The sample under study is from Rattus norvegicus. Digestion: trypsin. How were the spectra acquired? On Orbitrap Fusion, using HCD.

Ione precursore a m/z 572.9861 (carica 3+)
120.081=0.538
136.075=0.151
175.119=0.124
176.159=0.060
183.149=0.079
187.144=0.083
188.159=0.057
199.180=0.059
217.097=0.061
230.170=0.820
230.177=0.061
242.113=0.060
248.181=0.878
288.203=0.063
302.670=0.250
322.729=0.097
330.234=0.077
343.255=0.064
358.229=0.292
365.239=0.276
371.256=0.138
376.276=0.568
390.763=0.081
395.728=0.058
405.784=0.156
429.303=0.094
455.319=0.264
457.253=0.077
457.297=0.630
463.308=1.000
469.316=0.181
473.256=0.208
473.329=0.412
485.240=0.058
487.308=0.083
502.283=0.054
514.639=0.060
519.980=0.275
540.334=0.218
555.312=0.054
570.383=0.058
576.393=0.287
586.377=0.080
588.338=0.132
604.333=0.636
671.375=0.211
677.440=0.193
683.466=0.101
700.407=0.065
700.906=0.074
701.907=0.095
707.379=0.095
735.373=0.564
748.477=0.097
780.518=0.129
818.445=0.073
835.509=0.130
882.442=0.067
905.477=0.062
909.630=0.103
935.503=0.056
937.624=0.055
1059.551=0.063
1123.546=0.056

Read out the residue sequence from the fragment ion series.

Neutral mass 1715.936 Da (precursor m/z 572.9861, 3+).

y ladder (C-terminus first), start = water + proton (19.018):
y1 376.276: +357.258 = K(+229.16)
y2 463.308: +87.032 = S
y3 576.393: +113.085 = L/I
y4 677.440: +101.047 = T
y5 748.477: +71.037 = A
y6 835.509: +87.032 = S
Interval from the last y ion to the full peptide (MH+): 881.43 = a gap (residues unknown)

Here is the b series, read from the N-terminus and starting from a proton (1.007):
b1 358.229: +357.222 = Q with the terminal +229.16
b2 457.297: +99.068 = V
b3 604.333: +147.036 = M(+15.99)
b4 735.373: +131.040 = M
b5 882.442: +147.069 = F

The peptide matched here is [TMT6plex]-QVM[Oxidation]MFSATLSK[TMT6plex]; its mass is calculated as 1715.936 Da. These steps cannot tell L from I.

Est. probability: 0.95
Labelled peaks: y1 (376.28), y2 (463.31), y3 (576.39), y4 (677.44), y5 (748.48), y6 (835.51), b1 (358.23), b2 (457.30), b3 (604.33), b4 (735.37), b5 (882.44), b3-CH4SO (540.33), b4-CH4SO (671.38), b5-CH4SO (818.45), b6-CH4SO (905.48), b8-H2O (1123.55), a1 (330.23), a2 (429.30), a4 (707.38), Imm-F (120.08), intact tag (230.17)